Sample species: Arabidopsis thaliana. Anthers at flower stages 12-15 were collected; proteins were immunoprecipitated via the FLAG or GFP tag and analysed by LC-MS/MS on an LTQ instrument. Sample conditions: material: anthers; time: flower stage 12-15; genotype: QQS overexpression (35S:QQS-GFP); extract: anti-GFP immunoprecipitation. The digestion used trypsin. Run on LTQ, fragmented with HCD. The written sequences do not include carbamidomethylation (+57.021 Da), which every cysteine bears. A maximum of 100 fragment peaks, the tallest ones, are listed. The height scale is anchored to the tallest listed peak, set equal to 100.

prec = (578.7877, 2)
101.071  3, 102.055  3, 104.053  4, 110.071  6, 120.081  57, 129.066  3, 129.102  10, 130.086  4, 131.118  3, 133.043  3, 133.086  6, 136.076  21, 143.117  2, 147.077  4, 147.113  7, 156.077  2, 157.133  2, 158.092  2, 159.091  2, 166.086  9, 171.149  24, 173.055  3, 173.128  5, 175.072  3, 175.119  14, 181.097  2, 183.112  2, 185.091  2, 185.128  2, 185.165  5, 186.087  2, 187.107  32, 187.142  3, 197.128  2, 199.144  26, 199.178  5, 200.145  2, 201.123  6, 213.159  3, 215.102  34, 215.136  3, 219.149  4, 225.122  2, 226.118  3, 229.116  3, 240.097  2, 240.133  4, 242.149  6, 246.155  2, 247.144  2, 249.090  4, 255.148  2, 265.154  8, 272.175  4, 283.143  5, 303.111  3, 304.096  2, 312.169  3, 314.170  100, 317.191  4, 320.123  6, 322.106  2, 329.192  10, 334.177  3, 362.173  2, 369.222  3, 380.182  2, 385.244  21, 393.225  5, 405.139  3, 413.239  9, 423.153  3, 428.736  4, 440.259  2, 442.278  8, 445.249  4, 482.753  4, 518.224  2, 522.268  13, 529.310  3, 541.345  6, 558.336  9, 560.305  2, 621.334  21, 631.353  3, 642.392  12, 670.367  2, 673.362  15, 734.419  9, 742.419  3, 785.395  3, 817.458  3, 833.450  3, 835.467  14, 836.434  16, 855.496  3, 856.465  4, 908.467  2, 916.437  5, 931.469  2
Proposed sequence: SSM[Oxidation]TLVEAFR, 0.99
Matched intensity: 24%
Cleavages seen: 7 of 9
Neutral mass: 1155.561 Da
Interpreted peaks: 102.055 is Imm-E | 104.053 is Imm-M | 120.081 is Imm-F | 147.077 is a2+ | 158.092 is y1-NH3+ | 175.072 is b2+ | 175.119 is y1+ | 304.096 is b3-H2O+ | 322.106 is b3+ | 362.173 is int M[Oxidation]TL | 393.225 is y3+ | 405.139 is b4-H2O+ | 413.239 is int LVEA | 423.153 is b4+ | 482.753 is y8-H2O++ | 518.224 is b5-H2O+ | 522.268 is y4+ | 621.334 is y5+ | 734.419 is y6+ | 817.458 is y7-H2O+ | 835.467 is y7+